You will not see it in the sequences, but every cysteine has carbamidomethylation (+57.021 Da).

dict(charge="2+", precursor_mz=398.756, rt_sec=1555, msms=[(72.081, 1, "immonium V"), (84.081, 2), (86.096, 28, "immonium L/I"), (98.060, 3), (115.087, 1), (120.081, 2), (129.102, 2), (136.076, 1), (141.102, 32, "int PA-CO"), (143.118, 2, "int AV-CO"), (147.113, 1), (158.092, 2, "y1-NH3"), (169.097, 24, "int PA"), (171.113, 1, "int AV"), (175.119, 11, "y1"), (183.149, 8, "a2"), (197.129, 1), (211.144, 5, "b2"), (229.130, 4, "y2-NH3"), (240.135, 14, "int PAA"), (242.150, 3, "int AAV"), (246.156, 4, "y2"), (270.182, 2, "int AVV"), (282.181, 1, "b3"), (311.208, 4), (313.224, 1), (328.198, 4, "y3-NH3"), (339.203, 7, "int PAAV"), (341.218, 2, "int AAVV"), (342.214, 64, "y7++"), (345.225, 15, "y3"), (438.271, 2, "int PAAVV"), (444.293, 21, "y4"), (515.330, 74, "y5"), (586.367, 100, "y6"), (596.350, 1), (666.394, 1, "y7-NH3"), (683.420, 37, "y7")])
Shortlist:
1) IPAAVVAR - 0.99
Monoisotopic mass: 795.4967 Da | Explained intensity: 96% | Cleavages seen: 7 of 7 | Source protein: Protein RETICULATA-RELATED 4 (KIW84_073881, A0A9D4VSL0) | Residues: 131-138 | Organism: Pisum sativum

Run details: The sample is from Lathyrus oleraceus. Recorded for this sample: material: chloroplast membrane fraction; extract: sucrose gradient membrane fraction, in-gel tryptic digest. The enzyme used for digestion was trypsin. Recorded on Orbitrap Eclipse.